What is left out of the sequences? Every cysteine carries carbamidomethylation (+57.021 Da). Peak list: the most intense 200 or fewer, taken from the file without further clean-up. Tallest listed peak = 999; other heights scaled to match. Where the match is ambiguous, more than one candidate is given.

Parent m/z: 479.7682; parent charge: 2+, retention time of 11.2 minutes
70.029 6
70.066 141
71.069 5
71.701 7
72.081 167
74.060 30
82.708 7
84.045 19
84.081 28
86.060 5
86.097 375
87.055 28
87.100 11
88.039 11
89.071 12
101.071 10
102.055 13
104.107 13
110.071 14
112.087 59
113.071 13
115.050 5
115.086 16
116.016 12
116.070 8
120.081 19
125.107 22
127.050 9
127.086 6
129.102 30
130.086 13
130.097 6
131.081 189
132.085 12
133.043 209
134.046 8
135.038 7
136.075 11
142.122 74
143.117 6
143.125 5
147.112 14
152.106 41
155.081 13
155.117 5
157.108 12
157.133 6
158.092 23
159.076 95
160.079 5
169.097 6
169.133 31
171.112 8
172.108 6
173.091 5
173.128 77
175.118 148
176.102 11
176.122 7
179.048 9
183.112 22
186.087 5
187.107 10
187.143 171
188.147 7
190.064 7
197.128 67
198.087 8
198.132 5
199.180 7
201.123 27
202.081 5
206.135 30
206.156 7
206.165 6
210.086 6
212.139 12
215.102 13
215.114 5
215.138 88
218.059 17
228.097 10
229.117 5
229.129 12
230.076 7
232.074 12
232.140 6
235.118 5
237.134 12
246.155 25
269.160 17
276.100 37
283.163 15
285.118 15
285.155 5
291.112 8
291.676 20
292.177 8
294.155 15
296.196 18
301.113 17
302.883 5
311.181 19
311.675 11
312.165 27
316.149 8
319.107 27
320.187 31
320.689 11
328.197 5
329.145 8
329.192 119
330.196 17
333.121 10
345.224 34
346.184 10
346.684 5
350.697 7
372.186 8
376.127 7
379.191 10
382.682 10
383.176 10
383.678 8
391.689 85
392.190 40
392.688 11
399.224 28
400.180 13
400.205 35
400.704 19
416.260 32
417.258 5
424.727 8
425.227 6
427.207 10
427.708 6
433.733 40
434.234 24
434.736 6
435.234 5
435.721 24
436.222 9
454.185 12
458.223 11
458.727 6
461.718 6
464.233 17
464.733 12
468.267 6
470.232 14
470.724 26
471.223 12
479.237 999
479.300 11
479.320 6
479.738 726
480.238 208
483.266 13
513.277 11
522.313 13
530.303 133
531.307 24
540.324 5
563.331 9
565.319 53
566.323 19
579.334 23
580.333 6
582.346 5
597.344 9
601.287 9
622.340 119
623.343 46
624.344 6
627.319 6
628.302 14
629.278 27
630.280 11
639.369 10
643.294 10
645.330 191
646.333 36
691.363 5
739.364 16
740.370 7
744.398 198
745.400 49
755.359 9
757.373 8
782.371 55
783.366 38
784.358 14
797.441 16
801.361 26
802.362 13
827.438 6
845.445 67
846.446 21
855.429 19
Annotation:
- imm(V), 72.081
- imm(T), 74.060
- imm(L/I), 86.097
- imm(N), 87.055
- imm(L/I) 13C, 87.100
- imm(D), 88.039
- imm(R-NH3), 112.087
- int AV-CO, 143.117
- y1-H2O, 157.108
- y1-NH3, 158.092
- int AV, 171.112
- int TV-CO, 173.128
- y1, 175.118
- y1 13C, 176.122
- int TV-H2O, 183.112
- int NA, 186.087
- int VD-CO, 187.107
- a2, 187.143
- a2 13C, 188.147
- b2-H2O, 197.128
- b2-H2O 13C, 198.132
- int TV, 201.123
- int DN-CO, 202.081
- int VD, 215.102
- b2, 215.138
- y2-NH3, 229.129
- int DN, 230.076
- y2, 246.155
- int NAV, 285.155
- b3-H2O, 296.196
- int DNA, 301.113
- int TVD, 316.149
- y3-NH3, 328.197
- int VDN, 329.145
- y3, 345.224
- int VDNA, 400.180
- y4, 416.260
- y5-NH3, 513.277
- y5, 530.303
- y5 13C, 531.307
- y6-H2O, 627.319
- y6-NH3, 628.302
- y6, 645.330
- y6 13C, 646.333
- y7, 744.398
- y7 13C, 745.400
- y8-H2O, 827.438
- y8, 845.445
- y8 13C, 846.446
Putative IDs:
#1 LTVDNAVAR - 99%
Molecular formula: C40H71N13O14; Monoisotopic mass: 957.5243 Da; Precursor error: -2.6 ppm; Share of listed intensity explained: 32%; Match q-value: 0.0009; Species: Mus musculus; Neutral mass: 957.522 Da

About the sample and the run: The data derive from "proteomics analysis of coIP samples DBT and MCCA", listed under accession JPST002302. The sample material stems from Mus musculus. The sample: treatment: anti-MCCA antibody pull-down. Protease for the digest: trypsin. Peptides were fragmented with HCD and the spectra were recorded on Q Exactive.